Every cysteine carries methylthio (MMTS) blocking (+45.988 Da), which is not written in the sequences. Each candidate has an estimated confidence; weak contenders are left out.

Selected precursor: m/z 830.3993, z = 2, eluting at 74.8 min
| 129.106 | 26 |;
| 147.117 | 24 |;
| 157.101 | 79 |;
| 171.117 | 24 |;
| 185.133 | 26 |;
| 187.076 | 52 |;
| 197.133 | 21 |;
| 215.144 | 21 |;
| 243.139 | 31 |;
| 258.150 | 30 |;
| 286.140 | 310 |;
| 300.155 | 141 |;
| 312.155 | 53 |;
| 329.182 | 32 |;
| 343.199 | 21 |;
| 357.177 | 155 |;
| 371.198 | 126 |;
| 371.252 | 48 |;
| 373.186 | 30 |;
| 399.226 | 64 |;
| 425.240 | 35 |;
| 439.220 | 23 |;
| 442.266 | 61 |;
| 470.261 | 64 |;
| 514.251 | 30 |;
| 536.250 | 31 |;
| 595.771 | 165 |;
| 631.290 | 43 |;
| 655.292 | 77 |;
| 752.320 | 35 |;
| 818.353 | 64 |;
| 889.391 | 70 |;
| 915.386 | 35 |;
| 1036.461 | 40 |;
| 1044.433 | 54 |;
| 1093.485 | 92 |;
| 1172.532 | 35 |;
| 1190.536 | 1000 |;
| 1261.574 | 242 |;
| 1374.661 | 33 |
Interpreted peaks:
  439.220 y3
  655.292 y5
  818.353 y6
  889.391 y7
  1036.461 y8
  1093.485 y9
  1190.536 y10
  595.771 y10 2+
  1261.574 y11
  631.290 y11 2+
  1374.661 y12
  286.140 b3
  399.226 b4
  470.261 b5
  1172.532 y10-H2O
  442.266 a5
  300.155 int GEI
  373.186 int APGF
  536.250 int PGFAY
Putative IDs:
* VGEIAPGFAYSEYEK (prob. 0.99)
Mods: none
Elemental formula: C77H110N16O25

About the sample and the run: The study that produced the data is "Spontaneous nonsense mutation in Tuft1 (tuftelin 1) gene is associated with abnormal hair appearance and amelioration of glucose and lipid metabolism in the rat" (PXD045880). The origin of the sample is Rattus norvegicus. Experimental condition: strain: BXH6 recombinant inbred; material: liver; genotype: Tuft1 nonsense mutant. The proteins had been digested by trypsin. Instrument: Orbitrap Exploris 480; fragmentation: HCD.